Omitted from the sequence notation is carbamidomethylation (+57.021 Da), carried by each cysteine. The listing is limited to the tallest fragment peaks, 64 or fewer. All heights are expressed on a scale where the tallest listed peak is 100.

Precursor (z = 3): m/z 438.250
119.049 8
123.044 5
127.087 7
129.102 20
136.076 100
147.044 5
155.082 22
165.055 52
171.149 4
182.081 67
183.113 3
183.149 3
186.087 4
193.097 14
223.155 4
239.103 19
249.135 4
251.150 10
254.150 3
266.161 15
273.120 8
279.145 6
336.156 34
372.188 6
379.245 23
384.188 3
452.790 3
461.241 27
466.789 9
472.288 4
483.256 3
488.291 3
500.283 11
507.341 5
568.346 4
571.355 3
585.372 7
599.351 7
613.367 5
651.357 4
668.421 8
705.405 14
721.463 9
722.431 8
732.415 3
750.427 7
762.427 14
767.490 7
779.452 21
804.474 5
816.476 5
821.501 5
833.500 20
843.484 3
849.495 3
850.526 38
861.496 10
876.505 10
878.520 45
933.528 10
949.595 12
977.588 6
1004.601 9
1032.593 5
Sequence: KHLKSGQVVPGY (99%)
Calculated monoisotopic mass: 1311.7299 Da; Matched intensity: 58%; Backbone bonds with an ion: 8 of 11; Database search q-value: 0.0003; Source protein: Probable citrate synthase, mitochondrial (cts-1, P34575); Order not fixed by the main ion series: K1-H2, S5-Q7
Fragment matches: 136.076: Y immonium, 182.081: y1, 878.520: b8, 850.526: a8, 336.156: y3, 379.245: b3, 155.082: internal PG, 779.452: b7, 239.103: y2, 266.161: b2, 762.427: b7-NH3, 949.595: a9, 861.496: b8-NH3, 251.150: internal HL, 273.120: internal SGQ, 127.087: internal PG-CO, 977.588: b9, 372.188: internal SGQV, 507.341: b4, 249.135: b2-NH3, 223.155: internal HL-CO, 186.087: internal GQ, 254.150: internal VPG

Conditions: The specimen is from Caenorhabditis elegans. Sample conditions: strain: syp-4::ha(ie29); gfp::cosa-1(meIs8); genotype: HA-tagged SYP-4, GFP-tagged COSA-1; material: meiotic nuclei from germline; time: young adult (48 hours after L1); medium: peptone-enriched nematode growth medium with E. coli OP50; treatment: bait: anti-HA antibody (SYP-4::HA); extract: anti-HA immunoprecipitation, in-gel digestion. The proteins had been digested by chymotrypsin.